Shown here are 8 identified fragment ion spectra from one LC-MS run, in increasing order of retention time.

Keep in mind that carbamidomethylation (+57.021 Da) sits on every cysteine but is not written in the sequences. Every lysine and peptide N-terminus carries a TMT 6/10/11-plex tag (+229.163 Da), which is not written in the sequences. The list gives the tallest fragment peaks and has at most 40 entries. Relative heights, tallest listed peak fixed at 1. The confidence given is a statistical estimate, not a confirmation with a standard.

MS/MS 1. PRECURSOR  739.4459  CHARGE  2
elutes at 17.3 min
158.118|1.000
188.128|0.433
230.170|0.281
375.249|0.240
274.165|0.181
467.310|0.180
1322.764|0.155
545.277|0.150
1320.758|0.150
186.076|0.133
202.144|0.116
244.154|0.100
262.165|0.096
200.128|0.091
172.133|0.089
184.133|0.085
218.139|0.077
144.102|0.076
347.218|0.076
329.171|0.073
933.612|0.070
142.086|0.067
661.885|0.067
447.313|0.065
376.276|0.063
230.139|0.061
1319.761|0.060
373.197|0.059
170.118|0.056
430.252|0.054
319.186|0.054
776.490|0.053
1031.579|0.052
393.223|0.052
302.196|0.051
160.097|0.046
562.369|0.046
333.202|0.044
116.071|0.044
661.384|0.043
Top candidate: AEDKEAK
Estimated confidence: 90%
Modified residues: only the fixed ones | Elemental formula: C56[13C]12H115N12[15N]3O20 | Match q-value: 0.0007
Assigned peaks: intact tag (230.170); y1 (376.276); b2 (430.252); y2 (447.313); y4(2+) (467.310); b3 (545.277); y4 (933.612); b5 (1031.579)

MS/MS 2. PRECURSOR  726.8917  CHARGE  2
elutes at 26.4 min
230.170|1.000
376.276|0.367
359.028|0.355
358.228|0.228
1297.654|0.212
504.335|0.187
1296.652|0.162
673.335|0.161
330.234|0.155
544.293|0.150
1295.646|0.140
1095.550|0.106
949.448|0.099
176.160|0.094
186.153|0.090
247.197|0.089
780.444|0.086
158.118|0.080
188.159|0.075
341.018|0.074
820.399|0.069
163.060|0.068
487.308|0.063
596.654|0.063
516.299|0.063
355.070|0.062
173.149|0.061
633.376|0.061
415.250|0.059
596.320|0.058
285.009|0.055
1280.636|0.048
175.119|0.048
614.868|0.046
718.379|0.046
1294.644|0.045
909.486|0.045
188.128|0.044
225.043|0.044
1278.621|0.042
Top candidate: QGEEFEQK
Estimated confidence: 99%
Modified residues: only the fixed ones | Elemental formula: C58[13C]8H103N13[15N]2O21 | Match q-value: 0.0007
Assigned peaks: intact tag (230.170); a1 (330.234); b1 (358.228); y1 (376.276); b2 (415.250); y2-NH3 (487.308); y2 (504.335); a3 (516.299); b3 (544.293); y3 (633.376); b4 (673.335); p-NH3(2+) (718.379); y4 (780.444); b5 (820.399); y5 (909.486); b6 (949.448); y7 (1095.550)

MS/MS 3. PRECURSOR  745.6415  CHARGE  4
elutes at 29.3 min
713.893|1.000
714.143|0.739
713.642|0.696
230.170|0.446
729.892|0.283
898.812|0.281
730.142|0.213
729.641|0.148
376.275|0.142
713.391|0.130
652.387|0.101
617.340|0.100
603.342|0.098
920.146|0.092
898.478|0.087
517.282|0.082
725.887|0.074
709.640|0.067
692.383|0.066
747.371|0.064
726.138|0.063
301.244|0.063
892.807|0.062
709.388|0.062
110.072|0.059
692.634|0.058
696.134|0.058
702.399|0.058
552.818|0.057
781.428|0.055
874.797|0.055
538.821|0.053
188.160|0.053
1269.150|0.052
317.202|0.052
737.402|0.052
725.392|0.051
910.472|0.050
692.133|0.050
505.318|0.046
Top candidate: SAETEKEM(ox)ANM(ox)KEEFEK
Estimated confidence: 90%
Modified residues: oxidation on M8 and oxidation on M11 | Elemental formula: C116[13C]16H215N25[15N]4O43S2 | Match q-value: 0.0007
Assigned peaks: intact tag (230.170); b1 (317.202); y1 (376.275); y2 (505.318); b3 (517.282); b6(2+) (552.818); b7(2+) (617.340); y3 (652.387); p-CH4SO(4+) (729.641); p-CH4SO(4+) M+1 (729.892); p-CH4SO(4+) M+2 (730.142); b5 (747.371); y4 (781.428); y5 (910.472)

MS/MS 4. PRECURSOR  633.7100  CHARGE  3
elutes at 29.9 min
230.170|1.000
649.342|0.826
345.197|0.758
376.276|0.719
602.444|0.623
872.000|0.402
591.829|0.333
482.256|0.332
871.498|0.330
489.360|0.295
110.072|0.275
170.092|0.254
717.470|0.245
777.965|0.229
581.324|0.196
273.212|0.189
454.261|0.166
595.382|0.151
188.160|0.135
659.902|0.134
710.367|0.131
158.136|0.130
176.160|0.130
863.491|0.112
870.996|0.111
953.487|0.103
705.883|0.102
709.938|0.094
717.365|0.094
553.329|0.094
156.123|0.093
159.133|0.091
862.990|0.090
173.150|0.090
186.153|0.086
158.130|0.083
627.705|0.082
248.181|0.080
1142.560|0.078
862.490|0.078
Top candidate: DHVEKDDIIK
Estimated confidence: 99%
Modified residues: only the fixed ones | Elemental formula: C76[13C]12H146N17[15N]3O25 | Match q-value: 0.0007
Assigned peaks: imm H (110.072); intact tag (230.170); b1 (345.197); y1 (376.276); a2 (454.261); b2 (482.256); y2 (489.360); a3 (553.329); b3 (581.324); b6(2+) (591.829); y6(2+) (595.382); y3 (602.444); p-H2O(3+) (627.705); b7(2+) (649.342); y7(2+) (659.902); b8(2+) (705.883); b4 (710.367); internal EKDD (717.365); y4 (717.470); y9(2+) (777.965)

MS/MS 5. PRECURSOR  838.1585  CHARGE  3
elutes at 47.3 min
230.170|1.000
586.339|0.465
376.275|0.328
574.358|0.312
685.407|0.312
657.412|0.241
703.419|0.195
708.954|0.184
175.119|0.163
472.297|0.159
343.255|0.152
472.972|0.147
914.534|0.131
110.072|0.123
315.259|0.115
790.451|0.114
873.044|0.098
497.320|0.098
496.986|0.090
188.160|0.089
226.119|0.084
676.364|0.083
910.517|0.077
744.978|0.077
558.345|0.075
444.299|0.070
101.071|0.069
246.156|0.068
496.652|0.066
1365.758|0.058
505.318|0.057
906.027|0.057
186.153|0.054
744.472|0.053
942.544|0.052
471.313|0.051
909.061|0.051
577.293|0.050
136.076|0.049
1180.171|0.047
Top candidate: LENVPQLNLDKSPTEK
Estimated confidence: 99%
Modified residues: only the fixed ones | Elemental formula: C103[13C]12H193N24[15N]3O34 | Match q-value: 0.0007
Assigned peaks: imm Q (101.071); internal PQ (226.119); intact tag (230.170); a1 (315.259); b1 (343.255); y1 (376.275); a2 (444.299); b2 (472.297); y2 (505.318); a3 (558.345); y6(2+) (574.358); b3 (586.339); a4 (657.412); b4 (685.407); y4 (703.419); y5 (790.451); y12-NH3(2+) (906.027); b6 (910.517); y12(2+) (914.534); b10 (1365.758)

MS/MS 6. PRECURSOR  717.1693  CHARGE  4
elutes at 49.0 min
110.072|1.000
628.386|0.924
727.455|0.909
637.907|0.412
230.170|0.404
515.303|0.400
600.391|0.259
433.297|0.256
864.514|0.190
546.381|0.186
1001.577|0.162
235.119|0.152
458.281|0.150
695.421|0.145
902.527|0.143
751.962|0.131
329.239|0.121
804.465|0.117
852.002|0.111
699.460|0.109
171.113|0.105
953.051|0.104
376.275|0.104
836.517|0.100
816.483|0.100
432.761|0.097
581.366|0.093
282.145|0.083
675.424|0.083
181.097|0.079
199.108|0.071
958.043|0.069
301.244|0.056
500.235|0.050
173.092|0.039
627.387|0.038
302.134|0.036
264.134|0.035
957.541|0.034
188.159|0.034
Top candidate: VEGIVHPTTAEIDLKEEIGK
Estimated confidence: 99%
Modified residues: only the fixed ones | Elemental formula: C120[13C]12H220N27[15N]3O39 | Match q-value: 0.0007
Assigned peaks: imm H (110.072); internal GI (171.113); internal TA (173.092); internal PT-H2O (181.097); internal PT (199.108); intact tag (230.170); internal HP (235.119); a1 (301.244); internal TAE (302.134); b1 (329.239); y1 (376.275); b6(2+) (432.761); y2 (433.297); b2 (458.281); internal PTTAE (500.235); b3 (515.303); y3 (546.381); y6(2+) (581.366); a4 (600.391); b4 (628.386); y7(2+) (637.907); y4 (675.424); y8(2+) (695.421); a5 (699.460); b5 (727.455); y9(2+) (751.962); y5 (804.465); y10(2+) (816.483); a6 (836.517); y11(2+) (852.002); b6 (864.514); y12(2+) (902.527); y13(2+) (953.051); y14(2+) (1001.577)

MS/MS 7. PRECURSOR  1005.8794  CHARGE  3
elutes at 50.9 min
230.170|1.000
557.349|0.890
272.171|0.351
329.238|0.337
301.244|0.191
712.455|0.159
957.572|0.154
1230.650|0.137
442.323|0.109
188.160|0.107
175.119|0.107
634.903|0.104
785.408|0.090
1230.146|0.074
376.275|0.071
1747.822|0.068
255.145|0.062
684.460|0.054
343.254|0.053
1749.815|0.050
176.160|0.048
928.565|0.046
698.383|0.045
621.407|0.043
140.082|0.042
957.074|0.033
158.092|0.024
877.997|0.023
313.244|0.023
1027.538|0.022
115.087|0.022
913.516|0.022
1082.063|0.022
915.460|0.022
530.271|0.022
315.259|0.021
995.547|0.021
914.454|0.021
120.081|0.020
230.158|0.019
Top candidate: VIDPVTGKPCAGTAYLESPLSEPR
Estimated confidence: 99%
Modified residues: only the fixed ones | Elemental formula: C128[13C]8H221N31[15N]2O41S | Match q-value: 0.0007
Assigned peaks: y1-NH3 (158.092); y1 (175.119); intact tag (230.170); y2-NH3 (255.145); y2 (272.171); a1 (301.244); b1 (329.238); b2 (442.323); b3 (557.349); b8(2+) (634.903); y6 (698.383); internal PVTGK (712.455); y7 (785.408); b13(2+) (877.997); b14(2+) (913.516); y8 (914.454); y8 M+1 (915.460); y9 (1027.538); y21(2+) (1230.146); y21(2+) M+1 (1230.650); y16 (1747.822)

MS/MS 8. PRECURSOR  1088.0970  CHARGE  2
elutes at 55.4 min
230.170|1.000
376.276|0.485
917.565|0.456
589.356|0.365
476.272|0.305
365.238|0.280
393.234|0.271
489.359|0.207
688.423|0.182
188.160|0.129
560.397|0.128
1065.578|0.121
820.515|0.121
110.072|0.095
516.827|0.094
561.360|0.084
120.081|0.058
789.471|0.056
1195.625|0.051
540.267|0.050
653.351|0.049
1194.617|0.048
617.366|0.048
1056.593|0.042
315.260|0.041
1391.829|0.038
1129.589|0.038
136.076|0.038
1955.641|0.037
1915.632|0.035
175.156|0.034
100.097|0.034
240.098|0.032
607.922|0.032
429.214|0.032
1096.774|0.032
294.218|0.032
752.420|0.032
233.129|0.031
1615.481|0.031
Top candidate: YM(ox)LVTFEEPPYAIK
Estimated confidence: 99%
Modified residues: oxidation on M2 | Elemental formula: C98[13C]8H161N17[15N]2O27S | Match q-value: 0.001
Assigned peaks: imm F (120.081); imm Y (136.076); intact tag (230.170); a1 (365.238); y1 (376.276); b1 (393.234); internal PPYA (429.214); b2-CH4SO (476.272); y2 (489.359); b2 (540.267); y3 (560.397); b3-CH4SO (589.356); b3 (653.351); b4-CH4SO (688.423); b4 (752.420); b5-CH4SO (789.471); y5 (820.515); y6 (917.565); b7-CH4SO (1065.578); b7 (1129.589); b8-CH4SO (1194.617); b8-CH4SO M+1 (1195.625)

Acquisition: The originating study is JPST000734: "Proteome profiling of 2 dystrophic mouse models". Source species: Mus musculus. Sample conditions: strain: C57BL/6 background; material: tibialis anterior muscle; health: mixed: healthy and Duchenne muscular dystrophy models; multiplexed genotypes: wild type, mdx, mdx52 (3 mice each); fraction: IEF fraction 59. The proteins underwent trypsin digestion. Fragmentation by HCD; spectra measured on Q Exactive.